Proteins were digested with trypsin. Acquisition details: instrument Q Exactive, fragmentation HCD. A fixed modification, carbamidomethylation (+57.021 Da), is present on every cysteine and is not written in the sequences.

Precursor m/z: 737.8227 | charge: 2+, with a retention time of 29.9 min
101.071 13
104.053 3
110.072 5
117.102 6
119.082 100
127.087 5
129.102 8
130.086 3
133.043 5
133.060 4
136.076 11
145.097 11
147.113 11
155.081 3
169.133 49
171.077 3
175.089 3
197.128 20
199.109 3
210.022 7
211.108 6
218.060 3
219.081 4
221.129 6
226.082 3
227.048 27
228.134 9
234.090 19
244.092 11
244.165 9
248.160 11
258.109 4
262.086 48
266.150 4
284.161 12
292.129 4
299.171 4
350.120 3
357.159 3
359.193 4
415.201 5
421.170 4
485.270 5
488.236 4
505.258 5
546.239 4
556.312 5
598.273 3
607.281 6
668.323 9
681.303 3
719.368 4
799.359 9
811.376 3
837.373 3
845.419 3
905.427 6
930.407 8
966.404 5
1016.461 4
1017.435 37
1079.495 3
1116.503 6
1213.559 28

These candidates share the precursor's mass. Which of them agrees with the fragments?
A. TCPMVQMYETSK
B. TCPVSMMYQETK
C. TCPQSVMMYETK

TCPVSMMYQETK, candidate B. Matched b and y ion counts: 5 for A, 11 for B and 6 for C.

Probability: 99%
Assignments:
immonium Q: 101.071
immonium M: 104.053
y1-H2O: 129.102
y1-NH3: 130.086
immonium C(cam): 133.043
immonium Y: 136.076
y1: 147.113
a2: 234.090
y2: 248.160
b2: 262.086
internal PVS-H2O: 266.150
internal PVS: 284.161
internal SMM: 350.120
internal CPV: 357.159
y3-H2O: 359.193
internal PVSM: 415.201
internal YQE: 421.170
y4-NH3: 488.236
y4: 505.258
internal PVSMM: 546.239
y10-H2O^2: 598.273
y10^2: 607.281
y5: 668.323
y6: 799.359
y7: 930.407
y8: 1017.435
y9: 1116.503
y10: 1213.559